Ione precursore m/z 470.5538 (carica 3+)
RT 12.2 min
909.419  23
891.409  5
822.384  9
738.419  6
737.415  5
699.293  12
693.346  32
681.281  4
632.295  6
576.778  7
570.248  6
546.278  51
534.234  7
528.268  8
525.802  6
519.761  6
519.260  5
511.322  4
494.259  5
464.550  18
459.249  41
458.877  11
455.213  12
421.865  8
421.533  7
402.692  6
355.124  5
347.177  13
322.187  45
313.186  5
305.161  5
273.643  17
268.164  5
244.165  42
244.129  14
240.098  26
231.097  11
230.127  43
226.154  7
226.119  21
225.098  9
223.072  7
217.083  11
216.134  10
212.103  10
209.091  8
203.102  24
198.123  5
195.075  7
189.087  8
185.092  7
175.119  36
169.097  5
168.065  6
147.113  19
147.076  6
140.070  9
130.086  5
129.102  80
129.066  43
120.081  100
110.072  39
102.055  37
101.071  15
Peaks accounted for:
175.119,y(1) +R
322.187,y(2) +F
459.249,y(3) +H
230.127,y(3)^2
546.278,y(4) +S
273.643,y(4)^2
693.346,y(5) +F
347.177,y(5)^2
822.384,y(6) +E
909.419,y(7) +S
455.213,y(7)^2
519.260,y(8)^2 +K
576.778,y(9)^2 +D
305.161,y(2)-17
528.268,y(4)-18
402.692,y(6)-18^2
891.409,y(7)-18
632.295,y(10)-17^2
240.098,b(2)-18
355.124,b(3)-18
570.248,b(5)-18
699.293,b(6)-18
102.055,a(1)
464.550,precursor-18^3
189.087,internal SE-28
198.123,internal KS-18
216.134,internal KS
217.083,internal SE
225.098,internal SH
244.129,internal DK
101.071,immonium Q
110.072,immonium H
120.081,immonium F
519.761,y(8)^2 iso1
Sequence: EQDKSEFSHFR, 0.99
Modifications: none; Calculated monoisotopic mass: 1408.6371 Da; Matched intensity: 64%; Backbone bonds with an ion: 9 of 10; Source protein: Uncharacterized protein (CHLRE_04g216203v5, A0A2K3DTN6); Location: 25-35; Observed mass: 1408.640 Da; Order not shown by the fragments: E1-Q2

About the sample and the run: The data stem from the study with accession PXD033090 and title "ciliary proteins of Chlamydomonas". Sample source (organism): Chlamydomonas reinhardtii. Experimental condition: strain: 21gr (CC-1690, mt+); genotype: wild type; material: cilia. Digestion enzyme: trypsin. Acquisition details: instrument Q Exactive HF, fragmentation HCD.